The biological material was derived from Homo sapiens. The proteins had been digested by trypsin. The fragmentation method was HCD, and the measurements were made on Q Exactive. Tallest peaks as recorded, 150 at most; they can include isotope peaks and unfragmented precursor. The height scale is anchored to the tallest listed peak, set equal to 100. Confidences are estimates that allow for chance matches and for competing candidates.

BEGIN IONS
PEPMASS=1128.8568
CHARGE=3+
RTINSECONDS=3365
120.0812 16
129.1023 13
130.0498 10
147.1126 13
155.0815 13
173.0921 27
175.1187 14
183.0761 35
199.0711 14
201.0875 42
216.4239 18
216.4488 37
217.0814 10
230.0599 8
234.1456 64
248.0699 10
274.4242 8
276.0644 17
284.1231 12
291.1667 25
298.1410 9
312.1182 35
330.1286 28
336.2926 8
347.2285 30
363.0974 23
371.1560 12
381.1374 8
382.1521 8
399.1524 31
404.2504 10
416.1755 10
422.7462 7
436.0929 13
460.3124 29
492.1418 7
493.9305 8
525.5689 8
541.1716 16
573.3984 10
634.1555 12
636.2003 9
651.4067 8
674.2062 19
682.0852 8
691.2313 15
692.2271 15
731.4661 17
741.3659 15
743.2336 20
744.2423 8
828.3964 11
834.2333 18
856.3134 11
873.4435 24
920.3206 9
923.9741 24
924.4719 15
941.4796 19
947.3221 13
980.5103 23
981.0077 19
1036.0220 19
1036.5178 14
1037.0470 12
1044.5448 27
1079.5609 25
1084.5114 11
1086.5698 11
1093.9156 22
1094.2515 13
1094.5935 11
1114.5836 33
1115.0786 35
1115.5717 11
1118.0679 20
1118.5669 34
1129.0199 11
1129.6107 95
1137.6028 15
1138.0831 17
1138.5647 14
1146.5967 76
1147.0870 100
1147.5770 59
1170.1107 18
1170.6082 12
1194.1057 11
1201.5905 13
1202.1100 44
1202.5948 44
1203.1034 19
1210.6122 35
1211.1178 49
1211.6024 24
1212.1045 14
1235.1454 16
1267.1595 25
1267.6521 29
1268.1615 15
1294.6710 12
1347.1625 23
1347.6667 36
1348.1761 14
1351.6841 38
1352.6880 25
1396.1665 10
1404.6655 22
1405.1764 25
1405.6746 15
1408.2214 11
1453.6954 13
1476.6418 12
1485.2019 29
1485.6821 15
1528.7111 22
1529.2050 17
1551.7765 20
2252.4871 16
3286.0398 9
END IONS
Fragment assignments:
147.11  y1 +K
234.15  y2 +S
347.23  y3 +I
460.31  y4 +L
573.40  y5 +L
731.47  y7 +GT
1079.56  y11
1294.67  y14 +GGT
1351.68  y15 +G
1551.78  y17 +SL
873.44  y18(2+) +H(cam)
923.97  y19(2+) +T
980.51  y20(2+) +L
1044.54  y21(2+) +Q
1118.07  y22(2+) +F
1146.60  y23(2+) +G
1210.61  y24(2+) +Q
1267.16  y25(2+) +L
1347.16  y26(2+) +C(cam)
1404.67  y27(2+) +D
201.09  b2 +EA
330.13  b3 +E
692.23  b6 +SC(cam)D
129.10  y1-18
1036.02  y21-17(2+)
1114.58  y23-64(2+)
1137.60  y23-18(2+)
1138.08  y23-17(2+)
1201.59  y24-18(2+)
1202.11  y24-17(2+)
1396.17  y27-17(2+)
183.08  b2-18
312.12  b3-18
399.15  b4-18
674.21  b6-18
834.23  b7-18
947.32  b8-18
173.09  a2
199.07  int ES-18
217.08  int ES
230.06  int SC(cam)-18
248.07  int SC(cam)
276.06  int C(cam)D
363.10  int SC(cam)D
436.09  int C(cam)DC(cam)
492.14  int ESC(cam)D
120.08  imm F
924.47  y19(2+)+i
981.01  y20(2+)+i
1036.52  y21-17(2+)+i
1115.08  y23-64(2+)+i
1115.57  y23-64(2+)+2i
1118.57  y22(2+)+i
1211.12  y24(2+)+i
1267.65  y25(2+)+i
1268.16  y25(2+)+2i
1347.67  y26(2+)+i
1348.18  y26(2+)+2i
1352.69  y15+i
1405.18  y27(2+)+i
1405.67  y27(2+)+2i
Best candidate: EAESC(cam)DC(cam)LQGFQLTH(cam)SLGGGTGSGM(ox)GTLLISK (toss-up); else EAESC(cam)DC(cam)LQGFQLTH(cam)SLGGGTGSGM(ox)GTLLLSK (toss-up)
These differ only by I and L, which have the same mass.
Neutral mass: 3383.549 Da